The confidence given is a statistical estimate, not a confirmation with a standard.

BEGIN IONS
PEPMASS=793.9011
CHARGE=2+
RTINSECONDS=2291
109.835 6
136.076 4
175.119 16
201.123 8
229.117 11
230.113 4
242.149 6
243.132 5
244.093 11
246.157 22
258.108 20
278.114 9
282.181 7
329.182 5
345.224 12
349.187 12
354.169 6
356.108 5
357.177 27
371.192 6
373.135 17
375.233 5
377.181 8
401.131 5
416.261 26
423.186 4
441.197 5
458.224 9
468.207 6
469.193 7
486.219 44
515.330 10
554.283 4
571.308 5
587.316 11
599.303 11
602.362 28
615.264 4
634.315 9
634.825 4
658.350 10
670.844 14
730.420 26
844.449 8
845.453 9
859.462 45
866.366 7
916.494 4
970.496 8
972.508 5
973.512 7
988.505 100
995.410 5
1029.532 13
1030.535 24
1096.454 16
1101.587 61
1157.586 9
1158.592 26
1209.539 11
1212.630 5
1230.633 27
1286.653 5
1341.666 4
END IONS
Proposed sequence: LDQEIEEQSVAVAR
Confidence in the match: very strong
Elemental formula: C66H111N19O26 | Calculated monoisotopic mass: 1585.7948 Da | Mass error: -4.5 ppm | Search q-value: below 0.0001 | Protein: Transcriptional regulator, GntR family (Pden_5067, A1BC83) | Protein positions: 113-126 | Species: Paracoccus denitrificans
Interpreted peaks:
  175.119 y1
  201.123 a2
  229.117 b2
  230.113 int QE-CO
  242.149 int AVA
  243.132 int EI
  244.093 int DQ
  246.157 y2
  258.108 int QE
  329.182 a3
  345.224 y3
  357.177 b3
  371.192 int QEI
  373.135 int DQE
  416.261 y4
  458.224 a4
  468.207 b4-H2O
  469.193 b4-NH3
  486.219 b4
  515.330 y5
  571.308 a5
  599.303 b5
  602.362 y6
  670.844 y12-H2O^2
  730.420 y7
  859.462 y8
  970.496 y9-H2O
  988.505 y9
  1101.587 y10
  1212.630 y11-H2O
  1230.633 y11
Likely interfering peptide: VSLQGAGGASVAPDTVR, 2+, precursor 792.92. Ions: y3 375.233, y5 587.316, y6 658.350, y8 844.449, y10 972.508, y11 1029.532, y13 1157.586

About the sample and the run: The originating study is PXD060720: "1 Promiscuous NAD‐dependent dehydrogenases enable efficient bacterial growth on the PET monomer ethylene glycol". This one is from Paracoccus denitrificans SD1. The digest was prepared with trypsin. Mass spectrometer Orbitrap Exploris 480, fragmentation HCD.